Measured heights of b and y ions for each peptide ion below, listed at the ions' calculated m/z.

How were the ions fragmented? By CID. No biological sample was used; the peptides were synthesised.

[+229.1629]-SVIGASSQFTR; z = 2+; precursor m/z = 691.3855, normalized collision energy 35
1) m/z 276.167; intensity 3; id y2
2) m/z 317.202; intensity 41; id b1
3) m/z 363.182; intensity 2; id y6++
4) m/z 398.701; intensity 11; id y7++
5) m/z 416.271; intensity 63; id b2
6) m/z 423.235; intensity 3; id y3
7) m/z 427.212; intensity 1; id y8++
8) m/z 483.754; intensity 3; id y9++
9) m/z 529.355; intensity 51; id b3
10) m/z 533.288; intensity 4; id y10++
11) m/z 551.294; intensity 5; id y4
12) m/z 586.376; intensity 30; id b4
13) m/z 638.326; intensity 12; id y5
14) m/z 657.413; intensity 39; id b5
15) m/z 725.358; intensity 19; id y6
16) m/z 744.445; intensity 20; id b6
17) m/z 796.395; intensity 17; id y7
18) m/z 831.477; intensity 9; id b7
19) m/z 853.416; intensity 100; id y8
20) m/z 959.536; intensity 30; id b8
21) m/z 966.500; intensity 77; id y9
22) m/z 1065.569; intensity 36; id y10
23) m/z 1106.604; intensity 16; id b9
24) m/z 1207.652; intensity 23; id b10

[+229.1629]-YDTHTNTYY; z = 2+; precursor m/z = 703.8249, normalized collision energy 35
1) m/z 345.145; intensity 10; id y2
2) m/z 373.687; intensity 4; id b4++
3) m/z 393.234; intensity 4; id b1
4) m/z 399.674; intensity 2; id y6++
5) m/z 424.211; intensity 12; id b5++
6) m/z 446.192; intensity 2; id y3
7) m/z 481.232; intensity 40; id b6++
8) m/z 507.712; intensity 2; id y8++
9) m/z 508.260; intensity 67; id b2
10) m/z 531.756; intensity 98; id b7++
11) m/z 560.235; intensity 6; id y4
12) m/z 609.308; intensity 8; id b3
13) m/z 613.288; intensity 100; id b8++
14) m/z 661.283; intensity 19; id y5
15) m/z 746.367; intensity 27; id b4
16) m/z 798.342; intensity 4; id y6
17) m/z 847.415; intensity 21; id b5
18) m/z 899.389; intensity 21; id y7
19) m/z 961.458; intensity 12; id b6
20) m/z 1062.505; intensity 4; id b7

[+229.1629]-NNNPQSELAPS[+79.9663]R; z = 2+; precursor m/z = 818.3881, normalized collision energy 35
1) m/z 342.117; intensity 13; id y2
2) m/z 344.213; intensity 8; id b1
3) m/z 376.671; intensity 30; id y6++
4) m/z 420.187; intensity 1; id y7++
5) m/z 439.170; intensity 16; id y3
6) m/z 458.256; intensity 8; id b2
7) m/z 484.216; intensity 7; id y8++
8) m/z 510.207; intensity 11; id y4
9) m/z 572.299; intensity 25; id b3
10) m/z 589.764; intensity 9; id y10++
11) m/z 623.291; intensity 14; id y5
12) m/z 646.785; intensity 40; id y11++
13) m/z 669.352; intensity 17; id b4
14) m/z 752.334; intensity 33; id y6
15) m/z 797.410; intensity 84; id b5
16) m/z 839.366; intensity 5; id y7
17) m/z 884.442; intensity 9; id b6
18) m/z 967.424; intensity 5; id y8
19) m/z 1013.485; intensity 26; id b7
20) m/z 1064.477; intensity 15; id y9
21) m/z 1126.569; intensity 25; id b8
22) m/z 1178.520; intensity 3; id y10
23) m/z 1197.606; intensity 100; id b9
24) m/z 1292.563; intensity 8; id y11
25) m/z 1294.659; intensity 5; id b10
26) m/z 1461.657; intensity 12; id b11

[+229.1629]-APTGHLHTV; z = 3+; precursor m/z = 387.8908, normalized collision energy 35
1) m/z 110.071; intensity 2; id imm(H)
2) m/z 219.134; intensity 21; id y2
3) m/z 301.207; intensity 10; id b1
4) m/z 303.672; intensity 10; id y5++
5) m/z 332.182; intensity 5; id y6++
6) m/z 347.198; intensity 34; id b5++
7) m/z 356.193; intensity 3; id y3
8) m/z 403.740; intensity 8; id b6++
9) m/z 469.277; intensity 8; id y4
10) m/z 472.269; intensity 100; id b7++
11) m/z 499.308; intensity 8; id b3
12) m/z 522.793; intensity 71; id b8++
13) m/z 556.329; intensity 24; id b4
14) m/z 606.336; intensity 2; id y5
15) m/z 663.357; intensity 3; id y6
16) m/z 693.388; intensity 3; id b5
17) m/z 806.472; intensity 11; id b6

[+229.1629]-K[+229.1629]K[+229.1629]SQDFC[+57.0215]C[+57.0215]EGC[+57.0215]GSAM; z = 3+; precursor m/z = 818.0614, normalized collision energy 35
1) m/z 472.847; intensity 4; id b2++
2) m/z 525.180; intensity 4; id y5
3) m/z 580.392; intensity 9; id b4++
4) m/z 582.201; intensity 7; id y6
5) m/z 587.428; intensity 2; id b1
6) m/z 637.905; intensity 100; id b5++
7) m/z 711.244; intensity 18; id y7
8) m/z 791.455; intensity 20; id b7++
9) m/z 871.274; intensity 16; id y8
10) m/z 935.992; intensity 69; id b9++
11) m/z 944.686; intensity 2; id b2
12) m/z 964.502; intensity 49; id b10++
13) m/z 1031.305; intensity 11; id y9
14) m/z 1044.518; intensity 31; id b11++
15) m/z 1073.028; intensity 36; id b12++
16) m/z 1116.544; intensity 40; id b13++
17) m/z 1152.063; intensity 18; id b14++
18) m/z 1178.373; intensity 7; id y10

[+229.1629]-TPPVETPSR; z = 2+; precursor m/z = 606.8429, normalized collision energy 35
1) m/z 175.119; intensity 2; id y1
2) m/z 230.629; intensity 21; id y4++
3) m/z 262.151; intensity 1; id y2
4) m/z 331.218; intensity 43; id b1
5) m/z 359.204; intensity 4; id y3
6) m/z 393.211; intensity 4; id y7++
7) m/z 441.738; intensity 34; id y8++
8) m/z 460.251; intensity 50; id y4
9) m/z 525.323; intensity 3; id b3
10) m/z 589.294; intensity 36; id y5
11) m/z 624.392; intensity 6; id b4
12) m/z 688.362; intensity 2; id y6
13) m/z 753.434; intensity 43; id b5
14) m/z 785.415; intensity 13; id y7
15) m/z 854.482; intensity 14; id b6
16) m/z 882.468; intensity 100; id y8
17) m/z 951.535; intensity 2; id b7
18) m/z 1038.567; intensity 5; id b8

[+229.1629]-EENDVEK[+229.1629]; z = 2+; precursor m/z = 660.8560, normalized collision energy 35
1) m/z 359.213; intensity 18; id b1
2) m/z 360.210; intensity 25; id y4++
3) m/z 376.276; intensity 40; id y1
4) m/z 417.232; intensity 6; id y5++
5) m/z 481.753; intensity 2; id y6++
6) m/z 488.255; intensity 33; id b2
7) m/z 505.318; intensity 25; id y2
8) m/z 602.298; intensity 15; id b3
9) m/z 604.387; intensity 98; id y3
10) m/z 717.325; intensity 100; id b4
11) m/z 719.414; intensity 8; id y4
12) m/z 816.394; intensity 18; id b5
13) m/z 833.457; intensity 25; id y5
14) m/z 945.436; intensity 31; id b6
15) m/z 962.499; intensity 18; id y6